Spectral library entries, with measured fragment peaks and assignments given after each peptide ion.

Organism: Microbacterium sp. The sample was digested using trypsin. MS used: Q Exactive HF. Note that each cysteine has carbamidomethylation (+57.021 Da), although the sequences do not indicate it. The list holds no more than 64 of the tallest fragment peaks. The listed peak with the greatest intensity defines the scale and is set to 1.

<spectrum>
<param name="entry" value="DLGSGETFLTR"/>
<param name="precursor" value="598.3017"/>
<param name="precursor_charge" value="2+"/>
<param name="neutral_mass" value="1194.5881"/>
<mz_values>86.097 139.159 141.103 145.061 175.120 183.113 184.097 201.123 229.118 268.129 276.167 286.140 389.252 475.243 536.321 637.368 766.407 823.430 910.460 949.473 967.484</mz_values>
<intensity_values>0.11 0.01 0.01 0.05 0.06 0.06 0.02 1.00 0.23 0.02 0.05 0.09 0.06 0.01 0.08 0.17 0.05 0.22 0.12 0.08 0.54</intensity_values>
<assignment>"L/I immonium" "" "" "GS internal" "y1" "" "" "a2" "b2" "b3-H2O" "y2" "b3" "y3" "y9-H2O(2+)" "y4" "y5" "y6" "y7" "y8" "y9-H2O" "y9"</assignment>
</spectrum>
Certainty: secure, 99%

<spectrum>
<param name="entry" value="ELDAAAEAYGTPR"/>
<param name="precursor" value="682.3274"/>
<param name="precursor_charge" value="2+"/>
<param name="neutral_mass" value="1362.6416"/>
<mz_values>197.128 215.139 225.123 340.151 411.190 430.240 664.344 793.383 864.420 935.463 1121.516</mz_values>
<intensity_values>0.23 0.64 0.35 0.27 0.31 0.21 0.28 0.35 1.00 0.65 0.20</intensity_values>
<assignment>"" "a2" "b2-H2O" "b3-H2O" "b4-H2O" "y4" "y6" "y7" "y8" "y9" "y11"</assignment>
</spectrum>
Certainty: secure, 99%